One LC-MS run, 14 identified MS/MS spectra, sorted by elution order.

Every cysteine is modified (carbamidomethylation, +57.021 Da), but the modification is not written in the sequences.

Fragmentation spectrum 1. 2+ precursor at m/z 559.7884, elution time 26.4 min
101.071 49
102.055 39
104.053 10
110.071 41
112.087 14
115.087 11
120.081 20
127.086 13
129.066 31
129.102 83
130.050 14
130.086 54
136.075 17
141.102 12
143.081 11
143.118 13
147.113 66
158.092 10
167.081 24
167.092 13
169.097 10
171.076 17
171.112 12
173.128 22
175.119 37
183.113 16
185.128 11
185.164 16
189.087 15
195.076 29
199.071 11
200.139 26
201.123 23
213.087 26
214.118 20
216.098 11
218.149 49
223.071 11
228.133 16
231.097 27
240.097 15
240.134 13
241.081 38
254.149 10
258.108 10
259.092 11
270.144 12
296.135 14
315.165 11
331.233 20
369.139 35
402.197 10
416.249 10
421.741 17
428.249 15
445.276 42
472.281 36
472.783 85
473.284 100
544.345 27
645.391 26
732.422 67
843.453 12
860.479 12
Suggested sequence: EEQSTVNIAK - 0.99
PTMs: none; Precursor error: +0.7 ppm; Intensity explained: 48%; Bond coverage: 8 of 9
Peak labels:
101.071,immonium Q
102.055,a1
129.102,y1-H2O
130.086,y1-NH3
147.113,y1
200.139,y2-H2O
201.123,y2-NH3
218.149,y2
231.097,a2
241.081,b2-H2O
259.092,b2
315.165,internal TVN
331.233,y3
369.139,b3-H2O
402.197,internal STVN
421.741,y8-H2O²⁺
428.249,y4-NH3
445.276,y4
544.345,y5
645.391,y6
732.422,y7
843.453,y8-NH3
860.479,y8

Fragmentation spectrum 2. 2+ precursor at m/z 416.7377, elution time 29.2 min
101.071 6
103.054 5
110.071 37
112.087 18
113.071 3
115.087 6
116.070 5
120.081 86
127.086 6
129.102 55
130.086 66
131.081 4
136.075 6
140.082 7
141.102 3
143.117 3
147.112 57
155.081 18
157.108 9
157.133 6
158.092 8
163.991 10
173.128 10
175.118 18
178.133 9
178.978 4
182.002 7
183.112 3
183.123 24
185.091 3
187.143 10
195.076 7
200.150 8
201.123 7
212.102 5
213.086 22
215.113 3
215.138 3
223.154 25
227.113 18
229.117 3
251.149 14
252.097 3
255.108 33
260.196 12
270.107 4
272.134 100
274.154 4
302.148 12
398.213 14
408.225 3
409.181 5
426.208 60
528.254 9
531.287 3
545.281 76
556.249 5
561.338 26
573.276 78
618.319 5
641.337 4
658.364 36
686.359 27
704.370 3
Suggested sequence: RDPGFLK - 0.95
PTMs: none; Precursor error: +0.7 ppm; Intensity explained: 71%; Bond coverage: 4 of 6
Peak labels:
112.087,immonium R-NH3
120.081,immonium F
127.086,internal PG-CO
129.102,y1-H2O
130.086,y1-NH3
147.112,y1
155.081,internal PG
185.091,internal DP-CO
213.086,internal DP
255.108,b2-NH3
260.196,y2
270.107,internal DPG
272.134,b2
302.148,internal PGF
398.213,a4
408.225,p-NH3²⁺
409.181,b4-NH3
426.208,b4
545.281,a5
556.249,b5-NH3
561.338,y5
573.276,b5
658.364,a6
686.359,b6

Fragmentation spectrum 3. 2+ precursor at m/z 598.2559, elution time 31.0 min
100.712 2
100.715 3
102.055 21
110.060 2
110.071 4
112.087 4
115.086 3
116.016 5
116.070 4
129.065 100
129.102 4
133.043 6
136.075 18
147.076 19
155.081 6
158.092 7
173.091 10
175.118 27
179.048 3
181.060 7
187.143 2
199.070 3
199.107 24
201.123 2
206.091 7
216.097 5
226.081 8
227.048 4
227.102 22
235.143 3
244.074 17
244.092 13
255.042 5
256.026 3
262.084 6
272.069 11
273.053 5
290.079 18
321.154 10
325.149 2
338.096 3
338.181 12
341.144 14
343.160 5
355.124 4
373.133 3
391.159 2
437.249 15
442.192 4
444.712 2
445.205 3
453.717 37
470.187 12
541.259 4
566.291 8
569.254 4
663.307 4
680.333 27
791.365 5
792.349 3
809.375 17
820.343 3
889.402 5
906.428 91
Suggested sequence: ECPENEVYR - 0.99
PTMs: only the fixed ones; Precursor error: -0.2 ppm; Intensity explained: 66%; Bond coverage: 7 of 8
Peak labels:
102.055,a1
112.087,immonium R-NH3
133.043,immonium C(cam)
136.075,immonium Y
158.092,y1-NH3
175.118,y1
199.107,internal PE-CO
216.097,internal EN-CO
226.081,internal EN-H2O
227.102,internal PE
244.092,internal EN
262.084,a2
272.069,b2-H2O
290.079,b2
321.154,y2-NH3
325.149,internal NEV-H2O
338.181,y2
341.144,internal PEN
343.160,internal NEV
355.124,internal ENE-H2O
373.133,internal ENE
437.249,y3
444.712,y7-H2O²⁺
445.205,y7-NH3²⁺
453.717,y7²⁺
470.187,internal PENE
566.291,y4
569.254,internal PENEV
663.307,y5-NH3
680.333,y5
791.365,y6-H2O
792.349,y6-NH3
809.375,y6
889.402,y7-NH3
906.428,y7

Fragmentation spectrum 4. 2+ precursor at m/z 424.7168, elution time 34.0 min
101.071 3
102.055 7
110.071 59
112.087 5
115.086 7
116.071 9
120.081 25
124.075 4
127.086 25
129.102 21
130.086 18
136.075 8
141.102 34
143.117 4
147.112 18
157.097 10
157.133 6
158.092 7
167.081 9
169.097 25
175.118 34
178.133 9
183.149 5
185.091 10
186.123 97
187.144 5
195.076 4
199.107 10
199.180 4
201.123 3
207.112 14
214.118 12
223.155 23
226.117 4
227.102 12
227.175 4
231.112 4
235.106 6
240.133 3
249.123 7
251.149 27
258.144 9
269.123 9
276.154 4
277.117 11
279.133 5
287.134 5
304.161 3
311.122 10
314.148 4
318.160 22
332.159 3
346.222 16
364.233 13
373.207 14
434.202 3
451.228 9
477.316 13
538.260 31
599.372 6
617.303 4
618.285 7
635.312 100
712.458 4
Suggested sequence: NVPSFER - 0.99
PTMs: none; Precursor error: +0.3 ppm; Intensity explained: 42%; Bond coverage: 5 of 6
Peak labels:
102.055,immonium E
112.087,immonium R-NH3
120.081,immonium F
158.092,y1-NH3
175.118,y1
186.123,a2
214.118,b2
287.134,y2-NH3
304.161,y2
314.148,internal PSF-H2O
318.160,y5²⁺
332.159,internal PSF
434.202,y3-NH3
451.228,y3
538.260,y4
617.303,y5-H2O
618.285,y5-NH3
635.312,y5

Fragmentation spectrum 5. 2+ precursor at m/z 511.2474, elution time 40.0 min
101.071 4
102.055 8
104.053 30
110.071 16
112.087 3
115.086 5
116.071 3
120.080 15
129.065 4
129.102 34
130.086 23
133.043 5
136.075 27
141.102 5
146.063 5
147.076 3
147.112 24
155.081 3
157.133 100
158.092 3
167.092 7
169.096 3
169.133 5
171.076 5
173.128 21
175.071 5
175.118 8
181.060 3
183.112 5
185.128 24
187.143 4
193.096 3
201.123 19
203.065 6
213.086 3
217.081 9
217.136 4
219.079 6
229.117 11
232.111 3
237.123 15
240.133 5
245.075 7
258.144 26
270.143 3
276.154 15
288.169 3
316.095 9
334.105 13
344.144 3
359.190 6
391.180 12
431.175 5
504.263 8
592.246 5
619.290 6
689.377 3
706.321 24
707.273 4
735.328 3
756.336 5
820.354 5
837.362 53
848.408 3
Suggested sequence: AIMSDIDEK - 0.99
PTMs: none; Precursor error: +0.5 ppm; Intensity explained: 68%; Bond coverage: 7 of 8
Peak labels:
102.055,immonium E
104.053,immonium M
129.102,y1-H2O
130.086,y1-NH3
147.112,y1
157.133,a2
175.071,internal SD-CO
185.128,b2
201.123,internal DI-CO
203.065,internal SD
217.081,internal DE-CO
219.079,internal MS
229.117,internal DI
245.075,internal DE
258.144,y2-H2O
276.154,y2
288.169,a3
316.095,internal MSD-H2O
334.105,internal MSD
344.144,internal DID
391.180,y3
431.175,internal SDID
504.263,y4
619.290,y5
706.321,y6
837.362,y7

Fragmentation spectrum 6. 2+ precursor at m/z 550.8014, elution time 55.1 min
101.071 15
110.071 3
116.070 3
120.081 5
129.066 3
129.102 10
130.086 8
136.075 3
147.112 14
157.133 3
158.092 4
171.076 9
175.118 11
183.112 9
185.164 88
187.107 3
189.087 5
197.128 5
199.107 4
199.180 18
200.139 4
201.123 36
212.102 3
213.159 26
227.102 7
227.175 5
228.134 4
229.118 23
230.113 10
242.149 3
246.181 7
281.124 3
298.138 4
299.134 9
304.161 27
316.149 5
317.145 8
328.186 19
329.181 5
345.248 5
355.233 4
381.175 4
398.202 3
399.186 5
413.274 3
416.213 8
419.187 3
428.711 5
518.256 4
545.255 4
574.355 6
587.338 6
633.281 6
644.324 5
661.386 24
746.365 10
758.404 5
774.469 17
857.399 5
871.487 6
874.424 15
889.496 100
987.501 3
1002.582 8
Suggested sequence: IIQLDVDER - 0.99
PTMs: none; Precursor error: +0.8 ppm; Intensity explained: 20%; Bond coverage: 8 of 8
Peak labels:
101.071,immonium Q
158.092,y1-NH3
175.118,y1
199.180,a2
227.175,b2
304.161,y2
317.145,y5²⁺
355.233,b3
419.187,y3
428.711,y7-H2O²⁺
518.256,y4
633.281,y5
746.365,y6
857.399,y7-NH3
874.424,y7
987.501,y8
Probable second peptide in the scan: VIDISTQVVK/2 at m/z 551.33, with y1 147.112, b2 213.159, y2 246.181, b3 328.186, y3 345.248, y5 574.355, y6 661.386, y7 774.469, y8 889.496, y9 1002.582

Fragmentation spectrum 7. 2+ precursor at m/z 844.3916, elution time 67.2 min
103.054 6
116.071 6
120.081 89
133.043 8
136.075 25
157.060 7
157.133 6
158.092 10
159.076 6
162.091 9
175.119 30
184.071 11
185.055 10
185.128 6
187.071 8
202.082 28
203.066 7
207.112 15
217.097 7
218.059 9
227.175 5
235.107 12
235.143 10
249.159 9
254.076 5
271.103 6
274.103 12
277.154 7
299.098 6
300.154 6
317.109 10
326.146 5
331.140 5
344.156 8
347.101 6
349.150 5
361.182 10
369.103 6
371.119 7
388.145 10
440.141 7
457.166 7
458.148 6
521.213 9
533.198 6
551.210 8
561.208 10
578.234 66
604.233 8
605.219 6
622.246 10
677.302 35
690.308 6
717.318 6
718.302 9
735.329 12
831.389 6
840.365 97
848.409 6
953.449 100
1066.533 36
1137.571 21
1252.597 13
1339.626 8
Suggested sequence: FSNSDAIIYVGCGER - 0.99
PTMs: only the fixed ones; Precursor error: +0.9 ppm; Intensity explained: 90%; Bond coverage: 12 of 14
Peak labels:
120.081,immonium F
133.043,immonium C(cam)
136.075,immonium Y
157.133,internal AI-CO
158.092,y1-NH3
159.076,internal DA-CO
175.119,y1
184.071,internal SN-H2O
185.055,internal SD-H2O
185.128,internal AI
187.071,internal DA
202.082,internal SN
203.066,internal SD
207.112,a2
217.097,b2-H2O
218.059,internal GC
227.175,internal II
235.107,b2
249.159,internal IY-CO
274.103,internal SDA
277.154,internal IY
299.098,internal NSD-H2O
300.154,internal DAI
317.109,internal NSD
331.140,b3-H2O
344.156,y3-NH3
347.101,internal CGE
349.150,b3
361.182,y3
388.145,internal NSDA
521.213,y4
533.198,b5-H2O
551.210,b5
561.208,y5-NH3
578.234,y5
604.233,b6-H2O
605.219,b6-NH3
622.246,b6
677.302,y6
717.318,b7-H2O
718.302,b7-NH3
735.329,b7
831.389,b8-NH3
840.365,y7
848.409,b8
953.449,y8
1066.533,y9
1137.571,y10
1252.597,y11
1339.626,y12

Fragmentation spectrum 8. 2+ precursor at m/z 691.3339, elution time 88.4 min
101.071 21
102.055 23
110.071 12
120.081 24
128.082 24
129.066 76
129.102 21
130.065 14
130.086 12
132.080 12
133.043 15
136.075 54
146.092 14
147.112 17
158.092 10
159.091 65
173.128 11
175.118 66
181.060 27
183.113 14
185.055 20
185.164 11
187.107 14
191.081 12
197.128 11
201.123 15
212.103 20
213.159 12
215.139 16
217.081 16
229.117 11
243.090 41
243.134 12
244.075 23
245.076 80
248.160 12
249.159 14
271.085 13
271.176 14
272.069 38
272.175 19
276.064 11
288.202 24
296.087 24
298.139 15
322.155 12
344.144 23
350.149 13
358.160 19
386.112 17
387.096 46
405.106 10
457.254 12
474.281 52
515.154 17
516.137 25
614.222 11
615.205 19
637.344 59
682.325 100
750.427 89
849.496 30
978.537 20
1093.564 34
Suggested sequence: QCDEVLYWIR - 0.99
PTMs: only the fixed ones; Precursor error: +2.6 ppm; Intensity explained: 67%; Bond coverage: 8 of 9
Peak labels:
101.071,a1
102.055,immonium E
133.043,immonium C(cam)
136.075,immonium Y
158.092,y1-NH3
159.091,immonium W
175.118,y1
185.164,internal VL-CO
201.123,internal EV-CO
213.159,internal VL
217.081,internal DE-CO
229.117,internal EV
245.076,internal DE
271.085,b2-H2O
271.176,y2-NH3
272.069,b2-NH3
276.064,internal CD
288.202,y2
322.155,internal YW-CO
344.144,internal DEV
350.149,internal YW
386.112,b3-H2O
387.096,b3-NH3
405.106,internal CDE
457.254,y3-NH3
474.281,y3
515.154,b4-H2O
516.137,b4-NH3
614.222,b5-H2O
615.205,b5-NH3
637.344,y4
682.325,p-H2O²⁺
750.427,y5
849.496,y6
978.537,y7
1093.564,y8

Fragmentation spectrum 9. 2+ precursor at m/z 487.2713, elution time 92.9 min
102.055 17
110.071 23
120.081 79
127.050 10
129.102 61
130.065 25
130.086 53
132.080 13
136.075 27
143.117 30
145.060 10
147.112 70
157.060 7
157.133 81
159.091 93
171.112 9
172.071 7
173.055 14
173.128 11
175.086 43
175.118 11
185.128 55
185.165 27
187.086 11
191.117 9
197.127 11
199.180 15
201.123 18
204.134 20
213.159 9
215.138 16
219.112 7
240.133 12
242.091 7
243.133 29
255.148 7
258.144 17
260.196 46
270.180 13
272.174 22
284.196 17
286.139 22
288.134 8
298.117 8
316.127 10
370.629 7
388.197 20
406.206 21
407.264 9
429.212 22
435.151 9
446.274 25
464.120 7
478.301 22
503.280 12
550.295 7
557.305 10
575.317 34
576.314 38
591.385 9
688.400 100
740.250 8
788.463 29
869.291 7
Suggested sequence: DGIIEWLK - 0.99
PTMs: none; Precursor error: +0.0 ppm; Intensity explained: 41%; Bond coverage: 6 of 7
Peak labels:
102.055,immonium E
129.102,y1-H2O
130.086,y1-NH3
145.060,a2
147.112,y1
159.091,immonium W
173.055,b2
258.144,a3
260.196,y2
284.196,internal GII
286.139,b3
429.212,internal IEW
446.274,y3
557.305,y4-H2O
575.317,y4
688.400,y5

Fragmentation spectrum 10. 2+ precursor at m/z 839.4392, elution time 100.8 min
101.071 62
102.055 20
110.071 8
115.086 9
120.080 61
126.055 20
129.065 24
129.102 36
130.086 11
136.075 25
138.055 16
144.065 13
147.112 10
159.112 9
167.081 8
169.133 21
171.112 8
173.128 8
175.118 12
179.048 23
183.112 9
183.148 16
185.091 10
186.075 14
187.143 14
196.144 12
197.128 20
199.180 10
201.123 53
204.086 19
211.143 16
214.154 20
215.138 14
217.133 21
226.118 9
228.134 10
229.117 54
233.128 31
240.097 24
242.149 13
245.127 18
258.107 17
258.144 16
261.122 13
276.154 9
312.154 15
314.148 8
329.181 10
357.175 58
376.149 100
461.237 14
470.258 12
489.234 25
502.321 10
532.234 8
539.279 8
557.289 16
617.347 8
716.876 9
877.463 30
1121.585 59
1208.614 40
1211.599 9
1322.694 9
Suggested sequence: VEQISPFPYDLIEK - 0.99
PTMs: none; Precursor error: -1.4 ppm; Intensity explained: 56%; Bond coverage: 9 of 13
Peak labels:
101.071,immonium Q
102.055,immonium E
120.080,immonium F
129.102,y1-H2O
130.086,y1-NH3
136.075,immonium Y
147.112,y1
201.123,a2
229.117,b2
258.144,y2-H2O
276.154,y2
329.181,a3
357.175,b3
376.149,internal PYD
470.258,b4
489.234,internal PYDL
502.321,y4
539.279,b5-H2O
557.289,b5
617.347,y5
877.463,y7
1121.585,y9
1208.614,y10

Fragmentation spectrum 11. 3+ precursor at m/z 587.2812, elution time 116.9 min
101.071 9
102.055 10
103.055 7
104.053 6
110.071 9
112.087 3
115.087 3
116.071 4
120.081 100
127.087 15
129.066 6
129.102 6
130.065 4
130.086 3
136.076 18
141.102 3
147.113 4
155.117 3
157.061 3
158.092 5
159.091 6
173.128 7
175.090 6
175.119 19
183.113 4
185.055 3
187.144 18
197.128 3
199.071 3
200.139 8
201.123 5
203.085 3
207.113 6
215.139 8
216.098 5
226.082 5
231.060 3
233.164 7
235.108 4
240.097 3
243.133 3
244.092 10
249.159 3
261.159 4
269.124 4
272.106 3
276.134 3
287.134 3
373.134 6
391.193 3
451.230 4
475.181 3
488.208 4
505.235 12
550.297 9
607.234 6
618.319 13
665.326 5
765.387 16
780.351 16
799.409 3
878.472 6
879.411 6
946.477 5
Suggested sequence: NEEYAFQIFINSER - 0.99
PTMs: none; Precursor error: +0.3 ppm; Intensity explained: 56%; Bond coverage: 9 of 13
Peak labels:
101.071,immonium Q
102.055,immonium E
112.087,immonium R-NH3
120.081,immonium F
136.076,immonium Y
158.092,y1-NH3
175.119,y1
207.113,internal YA-CO
216.098,a2
226.082,b2-H2O
233.164,internal IF-CO
235.108,internal YA
244.092,b2
261.159,internal IF
276.134,internal FQ
287.134,y2-NH3
373.134,b3
391.193,y3
488.208,y4-NH3
505.235,y4
607.234,b5
618.319,y5
765.387,y6
878.472,y7

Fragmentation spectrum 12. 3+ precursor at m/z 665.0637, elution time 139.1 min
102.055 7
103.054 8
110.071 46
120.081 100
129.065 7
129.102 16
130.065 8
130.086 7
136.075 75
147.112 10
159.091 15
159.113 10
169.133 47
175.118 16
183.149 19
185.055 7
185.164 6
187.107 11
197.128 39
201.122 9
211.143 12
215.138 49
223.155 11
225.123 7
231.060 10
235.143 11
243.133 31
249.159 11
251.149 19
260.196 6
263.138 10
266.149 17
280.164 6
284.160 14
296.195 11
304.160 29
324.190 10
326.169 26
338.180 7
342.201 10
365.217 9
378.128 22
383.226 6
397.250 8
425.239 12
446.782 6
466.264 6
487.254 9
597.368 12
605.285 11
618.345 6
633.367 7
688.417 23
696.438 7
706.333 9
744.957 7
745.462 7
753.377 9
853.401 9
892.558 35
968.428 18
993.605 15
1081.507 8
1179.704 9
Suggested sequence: ELVYLPVSVTPVVSLHLK - 0.99
PTMs: none; Precursor error: +1.7 ppm; Intensity explained: 46%; Bond coverage: 12 of 17
Peak labels:
102.055,a1
110.071,immonium H
129.102,y1-H2O
130.086,y1-NH3
136.075,immonium Y
147.112,y1
215.138,a2
225.123,b2-H2O
243.133,b2
260.196,y2
266.149,internal PVS-H2O
284.160,internal PVS
296.195,internal PVV
324.190,b3-H2O
338.180,internal SLH
342.201,b3
383.226,internal PVSV
397.250,y3
446.782,y8²⁺
487.254,b4-H2O
597.368,y5
618.345,b5
633.367,internal PVVSLH
688.417,y13²⁺
696.438,y6
744.957,y14²⁺
745.462,y14²⁺ isotope
892.558,y8
993.605,y9
1179.704,y11
Probable second peptide in the scan: DDFIPLDVIDFTSVDER/3 at m/z 665.99, with y1 175.118, b2 231.060, y2 304.160, b3 378.128, y5 605.285, y6 706.333, y7 853.401, y8 968.428, y9 1081.507

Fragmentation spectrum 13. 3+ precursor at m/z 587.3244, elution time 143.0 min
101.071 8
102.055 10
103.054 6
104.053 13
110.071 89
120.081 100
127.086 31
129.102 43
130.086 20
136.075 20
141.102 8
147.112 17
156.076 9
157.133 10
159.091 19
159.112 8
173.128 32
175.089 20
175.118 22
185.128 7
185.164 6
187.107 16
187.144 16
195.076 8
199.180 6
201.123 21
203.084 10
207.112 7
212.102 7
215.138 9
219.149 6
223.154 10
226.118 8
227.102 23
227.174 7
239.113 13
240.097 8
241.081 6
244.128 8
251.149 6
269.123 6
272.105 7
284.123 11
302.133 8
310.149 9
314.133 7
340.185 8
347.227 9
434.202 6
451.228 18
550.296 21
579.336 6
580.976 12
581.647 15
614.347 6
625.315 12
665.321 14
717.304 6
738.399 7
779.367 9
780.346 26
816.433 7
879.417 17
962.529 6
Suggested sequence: KDSVAIVATHIYDSLK - 0.90
PTMs: none; Precursor error: -0.1 ppm; Intensity explained: 34%; Bond coverage: 7 of 15
Peak labels:
110.071,immonium H
129.102,y1-H2O
130.086,y1-NH3
136.075,immonium Y
147.112,y1
226.118,b2-H2O
227.102,b2-NH3
244.128,b2
284.123,internal DSV-H2O
302.133,internal DSV
310.149,internal ATH
314.133,b3-NH3
347.227,y3
581.647,p-NH3³⁺
614.347,b6
625.315,y5
738.399,y6
816.433,y15²⁺

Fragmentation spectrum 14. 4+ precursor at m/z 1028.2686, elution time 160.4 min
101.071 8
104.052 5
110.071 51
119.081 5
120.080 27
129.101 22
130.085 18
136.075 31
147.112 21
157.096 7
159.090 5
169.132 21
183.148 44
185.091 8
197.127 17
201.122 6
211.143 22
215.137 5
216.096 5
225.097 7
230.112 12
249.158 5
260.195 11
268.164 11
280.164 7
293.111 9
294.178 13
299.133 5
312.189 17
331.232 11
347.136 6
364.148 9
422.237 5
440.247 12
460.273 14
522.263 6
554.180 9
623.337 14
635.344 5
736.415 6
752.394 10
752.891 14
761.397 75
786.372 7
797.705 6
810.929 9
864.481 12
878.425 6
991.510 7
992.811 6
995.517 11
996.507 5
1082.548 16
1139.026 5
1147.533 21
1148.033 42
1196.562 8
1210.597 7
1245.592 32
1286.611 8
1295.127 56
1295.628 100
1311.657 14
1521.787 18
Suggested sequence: SPLSHLDQLSTPVAFFHGEDDPVVPLTQSMQLYEALK - 0.99
PTMs: none; Precursor error: -0.1 ppm; Intensity explained: 94%; Bond coverage: 20 of 36
Peak labels:
101.071,immonium Q
104.052,immonium M
110.071,immonium H
120.080,immonium F
129.101,y1-H2O
130.085,y1-NH3
136.075,immonium Y
147.112,y1
157.096,a2
169.132,internal PV-CO
183.148,internal PL-CO
185.091,b2
197.127,internal PV
201.122,internal LS
211.143,internal PL
215.137,internal LT
216.096,internal QS
225.097,internal SH
230.112,internal TQ
260.195,y2
268.164,internal PVA
280.164,b3-H2O
293.111,internal YE
294.178,internal PLT-H2O
312.189,internal PLT
331.232,y3
347.136,internal QSM
364.148,internal YEA
440.247,internal PLTQ
460.273,y4
522.263,b5
623.337,y5
635.344,b6
736.415,y6
752.394,y13-H2O²⁺
752.891,y13-NH3²⁺
761.397,y13²⁺
797.705,b22³⁺
810.929,y14²⁺
864.481,y7
878.425,b8
991.510,b9
995.517,y8
1082.548,y9
1139.026,b21-NH3²⁺
1147.533,b21²⁺
1148.033,b21²⁺ isotope
1210.597,y10
1245.592,b23²⁺
1286.611,b24-NH3²⁺
1295.127,b24²⁺
1295.628,b24²⁺ isotope
1311.657,y11
1521.787,y13

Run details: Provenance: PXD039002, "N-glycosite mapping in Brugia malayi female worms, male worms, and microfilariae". Organism: Brugia malayi. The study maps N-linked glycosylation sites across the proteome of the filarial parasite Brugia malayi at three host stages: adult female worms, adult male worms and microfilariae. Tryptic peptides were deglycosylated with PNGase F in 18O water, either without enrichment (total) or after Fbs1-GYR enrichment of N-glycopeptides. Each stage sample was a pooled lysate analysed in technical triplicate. Conditions of this sample: material: microfilariae; time: microfilariae; treatment: PNGase F deglycosylation in 18O water; extract: total tryptic peptides (no enrichment). enzyme=trypsin. Setup: Q Exactive, HCD.